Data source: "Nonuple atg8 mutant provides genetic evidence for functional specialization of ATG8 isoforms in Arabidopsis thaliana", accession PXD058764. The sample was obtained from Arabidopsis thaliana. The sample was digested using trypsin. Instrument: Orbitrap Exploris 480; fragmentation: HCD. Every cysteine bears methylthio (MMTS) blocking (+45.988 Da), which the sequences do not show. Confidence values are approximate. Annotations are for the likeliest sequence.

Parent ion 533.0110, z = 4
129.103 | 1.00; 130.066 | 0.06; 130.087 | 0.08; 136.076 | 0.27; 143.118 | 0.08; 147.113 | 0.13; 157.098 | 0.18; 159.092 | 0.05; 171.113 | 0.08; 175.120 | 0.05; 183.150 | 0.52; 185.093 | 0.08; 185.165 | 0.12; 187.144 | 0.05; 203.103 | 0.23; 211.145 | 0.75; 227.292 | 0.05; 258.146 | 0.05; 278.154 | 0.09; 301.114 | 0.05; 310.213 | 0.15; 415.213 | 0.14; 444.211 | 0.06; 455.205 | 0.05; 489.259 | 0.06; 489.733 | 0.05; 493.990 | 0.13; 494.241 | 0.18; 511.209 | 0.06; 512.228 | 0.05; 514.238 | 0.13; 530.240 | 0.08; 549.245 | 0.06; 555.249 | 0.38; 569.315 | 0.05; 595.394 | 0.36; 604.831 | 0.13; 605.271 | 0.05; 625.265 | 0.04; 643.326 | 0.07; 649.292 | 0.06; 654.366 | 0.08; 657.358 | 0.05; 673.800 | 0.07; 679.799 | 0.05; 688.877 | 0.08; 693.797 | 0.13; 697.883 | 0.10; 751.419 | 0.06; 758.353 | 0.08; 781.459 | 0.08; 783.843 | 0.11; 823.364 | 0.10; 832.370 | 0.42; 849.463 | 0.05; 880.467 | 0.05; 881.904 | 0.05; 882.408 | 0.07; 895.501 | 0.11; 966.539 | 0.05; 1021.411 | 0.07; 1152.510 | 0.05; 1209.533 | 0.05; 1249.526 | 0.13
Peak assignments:
147.11 → y1 +K
278.15 → y2 +M
415.21 → y3 +H
530.24 → y4 +D
643.33 → y5 +I
758.35 → y6 +D
1152.51 → y9 +HEQ
1209.53 → y10 +G
605.27 → y10^2+
673.80 → y11^2+ +H
783.84 → y13^2+ +GY
832.37 → y14^2+ +P
555.25 → y14^3+
881.90 → y15^2+ +V
493.99 → y17^4+ +PL
157.10 → b2 +GV
130.09 → y1-NH3
512.23 → y4-H2O
823.36 → y14-H2O^2+
129.10 → a2
183.15 → PL-CO internal
211.15 → PL internal
310.21 → VPL internal
455.21 → PGYH internal
136.08 → imm(Y)
494.24 → y17^4+ iso1
882.41 → y15^2+ iso1
Possible identities:
#1 GVPLVPGYHGHEQDIDHMK - 99%
Modifications: none; Theoretical neutral mass: 2128.0160 Da; Error: -0.5 ppm; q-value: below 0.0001; Specificity: one end was not made by the enzyme; Stretches of unproven order: G1-V2, P3-L4, G7-Y8, H11-Q13